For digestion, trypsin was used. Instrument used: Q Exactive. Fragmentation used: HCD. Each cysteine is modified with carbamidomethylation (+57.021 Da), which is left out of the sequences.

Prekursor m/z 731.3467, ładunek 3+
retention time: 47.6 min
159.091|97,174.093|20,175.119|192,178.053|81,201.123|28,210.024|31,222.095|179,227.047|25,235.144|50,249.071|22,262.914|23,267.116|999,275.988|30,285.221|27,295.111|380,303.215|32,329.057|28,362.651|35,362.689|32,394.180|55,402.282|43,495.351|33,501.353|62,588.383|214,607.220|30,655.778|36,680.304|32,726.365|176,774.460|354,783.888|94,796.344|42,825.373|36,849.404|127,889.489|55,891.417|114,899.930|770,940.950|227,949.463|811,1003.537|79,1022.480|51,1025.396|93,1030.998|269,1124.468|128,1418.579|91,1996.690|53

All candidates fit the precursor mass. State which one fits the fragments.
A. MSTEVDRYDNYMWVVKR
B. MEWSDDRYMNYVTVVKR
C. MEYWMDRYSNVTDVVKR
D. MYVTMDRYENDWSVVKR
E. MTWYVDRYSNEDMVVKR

D, sequence MYVTMDRYENDWSVVKR. Count of matched b and y ions: 5 for A, 5 for B, 5 for C, 17 for D and 6 for E.

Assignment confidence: firm
Peak labels: 267.116 [a2], 949.463 [y15++], 899.930 [y14++], 295.111 [b2], 774.460 [y6], 1030.998 [y16++], 940.950 [y15-NH3++], 588.383 [y5], 175.119 [y1], 726.365 [y11++], 849.404 [y13++], 891.417 [y14-NH3++], 159.091 [W immonium], 783.888 [y12++], 1418.579 [b11], 1003.537 [y8], 501.353 [y4], 394.180 [b3], 889.489 [y7], 1022.480 [y16-NH3++], 402.282 [y3], 303.215 [y2], 201.123 [internal VT]